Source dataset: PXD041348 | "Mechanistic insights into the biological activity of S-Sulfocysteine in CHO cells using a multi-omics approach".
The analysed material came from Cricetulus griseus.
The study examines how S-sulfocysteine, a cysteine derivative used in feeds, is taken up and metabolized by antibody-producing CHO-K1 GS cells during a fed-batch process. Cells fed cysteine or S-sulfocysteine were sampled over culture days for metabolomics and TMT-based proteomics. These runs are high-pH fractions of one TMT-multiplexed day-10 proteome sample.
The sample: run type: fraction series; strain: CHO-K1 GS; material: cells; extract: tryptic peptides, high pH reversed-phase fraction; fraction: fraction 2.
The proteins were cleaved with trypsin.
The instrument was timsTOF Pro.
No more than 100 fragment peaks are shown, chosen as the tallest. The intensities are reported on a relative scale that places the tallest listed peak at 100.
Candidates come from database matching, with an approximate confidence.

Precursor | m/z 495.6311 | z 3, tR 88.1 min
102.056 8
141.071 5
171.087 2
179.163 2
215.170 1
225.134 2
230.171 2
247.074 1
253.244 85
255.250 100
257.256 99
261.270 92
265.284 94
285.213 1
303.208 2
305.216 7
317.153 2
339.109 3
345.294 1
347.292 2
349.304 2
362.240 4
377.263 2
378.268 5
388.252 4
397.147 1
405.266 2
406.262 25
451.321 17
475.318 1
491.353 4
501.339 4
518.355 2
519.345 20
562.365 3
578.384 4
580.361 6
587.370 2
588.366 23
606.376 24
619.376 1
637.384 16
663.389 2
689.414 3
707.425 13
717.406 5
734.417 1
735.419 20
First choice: [TMTpro]-TISELGEK[TMTpro] [high]
Bond coverage: 7 of 7; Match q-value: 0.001
Matched peaks: b1 406.262 | b3 606.376 | b3-H2O 588.366 | b4 735.419 | b2 519.345 | y1 451.321 | y3 637.384 | a4 707.425 | Imm-E 102.056 | intact tag 305.216 | y2 580.361 | a1 378.268 | b4-H2O 717.406 | a3 578.384 | a2 491.353 | b2-H2O 501.339 | y3-H2O 619.376